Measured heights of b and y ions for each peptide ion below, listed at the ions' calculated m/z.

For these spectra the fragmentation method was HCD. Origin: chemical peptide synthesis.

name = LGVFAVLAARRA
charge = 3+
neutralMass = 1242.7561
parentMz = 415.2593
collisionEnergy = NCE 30
#Peak m/z|Int.|Ion
171.113|70|b2
270.181|20|b3
329.211|20|y6^2+
378.746|70|y7^2+
414.264|230|y8^2+
487.798|619|y9^2+
537.333|260|y10^2+
544.331|70|y5
565.843|999|y11^2+
657.415|20|y6

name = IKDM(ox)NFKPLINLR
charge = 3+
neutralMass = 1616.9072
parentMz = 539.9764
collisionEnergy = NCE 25
#Peak m/z|Int.|Ion
242.186|95|b2
363.237|476|y6^2+
447.231|143|b7^2+
515.330|95|y4
628.414|95|y5
631.358|95|y10^2+
688.871|999|y11^2+
725.467|856|y6
752.919|380|y12^2+
765.360|190|b6
893.455|143|b7

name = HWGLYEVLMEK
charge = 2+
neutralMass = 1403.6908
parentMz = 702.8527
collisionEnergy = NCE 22
#Peak m/z|Int.|Ion
147.113|100|y1
276.155|120|y2
324.146|749|b2
407.196|90|y3
494.251|110|b4
499.758|40|b8^2+
520.280|80|y4
619.348|70|y5
634.323|240|y10^2+
657.314|30|b5
786.357|40|b6
885.425|70|b7
911.454|150|y7
998.509|140|b8
1024.538|40|y8
1081.560|999|y9
1129.550|100|b9
1258.593|110|b10
1267.639|579|y10

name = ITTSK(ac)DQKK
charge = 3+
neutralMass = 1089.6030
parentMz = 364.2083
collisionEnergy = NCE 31
#Peak m/z|Int.|Ion
147.113|480|y1
275.208|110|y2
344.703|70|y5^2+
388.219|450|y6^2+
403.266|50|y3
438.743|290|y7^2+
489.267|250|y8^2+
518.293|370|y4
688.399|390|y5
775.431|999|y6
876.479|90|y7

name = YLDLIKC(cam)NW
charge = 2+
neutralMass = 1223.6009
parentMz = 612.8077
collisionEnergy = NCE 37
#Peak m/z|Int.|Ion
205.097|150|y1
277.155|500|b2
319.140|90|y2
392.182|999|b3
479.171|230|y3
505.266|140|b4
607.266|559|y4
618.350|30|b5
720.350|130|y5
833.434|40|y6
906.475|20|b7
948.461|70|y7
1061.545|10|y8

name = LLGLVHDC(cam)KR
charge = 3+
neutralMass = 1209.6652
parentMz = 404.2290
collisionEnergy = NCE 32
#Peak m/z|Int.|Ion
175.119|250|y1
227.175|70|b2
284.197|140|b3
303.214|30|y2
358.169|999|y5^2+
407.703|400|y6^2+
463.245|270|y3
464.245|140|y7^2+
492.756|629|y8^2+
549.298|250|y9^2+
578.271|549|y4
715.330|739|y5
814.399|210|y6
927.483|10|y7
984.504|30|y8

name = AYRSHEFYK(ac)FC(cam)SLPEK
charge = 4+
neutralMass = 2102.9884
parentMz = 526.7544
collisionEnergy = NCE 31
#Peak m/z|Int.|Ion
147.113|100|y1
187.108|40|y3^2+
276.155|90|y2
367.181|30|y6^2+
372.675|90|b6^2+
373.208|759|y3
408.865|60|b9^3+
446.209|270|b7^2+
486.292|110|y4
527.741|260|b8^2+
573.324|270|y5
607.300|50|y9^2+
612.793|999|b9^2+
615.300|60|b5
686.328|220|b10^2+
733.355|200|y6
744.342|90|b6
745.355|30|y11^2+
766.343|30|b11^2+
809.859|20|b12^2+
880.423|60|y7
891.411|100|b7
1054.474|100|b8
1224.580|40|b9

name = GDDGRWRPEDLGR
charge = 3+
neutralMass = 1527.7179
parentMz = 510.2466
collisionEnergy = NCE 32
#Peak m/z|Int.|Ion
173.056|207|b2
175.119|207|y1
232.140|34|y2
288.083|69|b3
343.677|241|y6^2+
345.224|758|y3
421.728|138|y7^2+
422.196|344|b7^2+
460.251|207|y4
501.205|103|b5
514.767|620|y8^2+
535.244|103|b9^2+
589.294|103|y5
592.758|999|b10^2+
649.300|103|b11^2+
677.810|241|b12^2+
686.347|586|y6

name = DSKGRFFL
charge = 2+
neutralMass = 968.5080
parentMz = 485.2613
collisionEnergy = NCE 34
#Peak m/z|Int.|Ion
132.102|150|y1
203.066|80|b2
272.646|30|b5^2+
279.170|100|y2
346.180|50|b6^2+
384.232|440|y6^2+
419.714|110|b7^2+
427.748|859|y7^2+
544.284|40|b5
582.340|40|y4
639.361|999|y5
691.352|40|b6
767.456|220|y6
838.421|40|b7
854.488|30|y7

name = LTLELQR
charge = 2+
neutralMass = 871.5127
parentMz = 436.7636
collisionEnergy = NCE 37
#Peak m/z|Int.|Ion
175.119|529|y1
215.139|539|b2
303.178|160|y2
416.262|729|y3
457.266|20|b4
545.304|779|y4
658.388|999|y5
759.436|539|y6

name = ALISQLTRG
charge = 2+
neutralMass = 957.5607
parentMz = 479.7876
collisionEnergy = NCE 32
#Peak m/z|Int.|Ion
185.128|330|b2
232.140|30|y2
287.669|10|y5^2+
298.213|50|b3
331.185|10|y6^2+
333.188|90|y3
385.245|10|b4
387.727|10|y7^2+
446.272|160|y4
574.331|190|y5
661.363|999|y6
774.447|519|y7
887.531|10|y8

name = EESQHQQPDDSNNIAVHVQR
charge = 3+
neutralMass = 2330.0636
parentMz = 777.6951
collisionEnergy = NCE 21
#Peak m/z|Int.|Ion
175.119|182|y1
270.156|182|y4^2+
303.178|136|y2
355.209|91|y6^2+
402.246|91|y3
525.794|91|y9^2+
539.305|454|y4
569.310|227|y10^2+
611.242|91|b5
626.823|182|y11^2+
638.373|272|y5
709.410|999|y6
732.863|636|y13^2+
739.301|182|b6
755.295|454|b13^2+
796.892|136|y14^2+
811.838|590|b14^2+
822.494|182|y7
847.356|182|b15^2+
867.359|500|b7
929.451|227|y16^2+
936.537|136|y8
965.420|227|b17^2+
1014.954|136|b18^2+
1194.466|182|b10

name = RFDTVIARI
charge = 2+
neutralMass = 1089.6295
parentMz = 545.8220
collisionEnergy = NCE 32
#Peak m/z|Int.|Ion
132.102|260|y1
288.203|40|y2
304.177|90|b2
359.240|60|y3
419.204|909|b3
467.771|40|y8^2+
472.324|80|y4
480.275|659|b8^2+
520.251|120|b4
571.393|100|y5
619.320|549|b5
672.440|999|y6
732.404|569|b6
787.467|260|y7
803.441|400|b7
934.536|410|y8